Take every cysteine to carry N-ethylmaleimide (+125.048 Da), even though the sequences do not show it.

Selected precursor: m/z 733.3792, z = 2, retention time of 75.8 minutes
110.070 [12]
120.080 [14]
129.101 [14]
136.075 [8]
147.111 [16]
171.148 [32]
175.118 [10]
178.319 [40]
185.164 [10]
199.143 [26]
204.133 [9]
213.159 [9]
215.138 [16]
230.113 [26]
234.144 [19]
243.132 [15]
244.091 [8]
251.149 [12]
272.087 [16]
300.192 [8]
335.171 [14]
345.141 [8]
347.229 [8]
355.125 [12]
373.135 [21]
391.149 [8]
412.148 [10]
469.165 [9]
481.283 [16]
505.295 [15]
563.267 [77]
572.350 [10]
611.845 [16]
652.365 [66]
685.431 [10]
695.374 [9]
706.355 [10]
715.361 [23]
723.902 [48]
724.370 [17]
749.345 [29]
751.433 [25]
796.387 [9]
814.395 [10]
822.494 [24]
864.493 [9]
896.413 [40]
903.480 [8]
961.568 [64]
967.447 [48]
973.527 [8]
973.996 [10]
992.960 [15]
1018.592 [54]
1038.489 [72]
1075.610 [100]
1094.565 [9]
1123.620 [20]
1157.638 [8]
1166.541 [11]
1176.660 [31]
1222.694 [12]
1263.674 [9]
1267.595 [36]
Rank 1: DSSTGGPLVFSALSK
Match confidence: very strong
Monoisotopic mass: 1464.7460 Da
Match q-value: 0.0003
Observed mass: 1464.744 Da
Peak identities: 147.111 is y1 +K | 234.144 is y2 +S | 347.229 is y3 +L | 505.295 is y5 +SA | 652.365 is y6 +F | 751.433 is y7 +V | 961.568 is y9 +PL | 481.283 is y9^2 | 1018.592 is y10 +G | 1075.610 is y11 +G | 1176.660 is y12 +T | 391.149 is b4 | 814.395 is b9 | 129.101 is y1-H2O | 272.087 is b3-H2O | 373.135 is b4-H2O | 796.387 is b9-H2O | 724.370 is parent-H2O^2 | 120.080 is imm. F
Probable co-eluting peptide: VVTQAAFWPMMGK, 2+, precursor 733.37. Ions: 199.143 is b2 | 204.133 is y2 | 300.192 is b3 | 335.171 is y3 | 563.267 is y5 | 749.345 is y6 | 896.413 is y7 | 967.447 is y8 | 1038.489 is y9 | 1166.541 is y10 | 1267.595 is y11

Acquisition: Species in the dataset: Yarrowia lipolytica and Rhodotorula toruloides. The sample: strain: IFO0880; material: cells; method: label-free data-dependent acquisition, Orbitrap Fusion Lumos. The digestion used trypsin. Fragment ions were generated by HCD.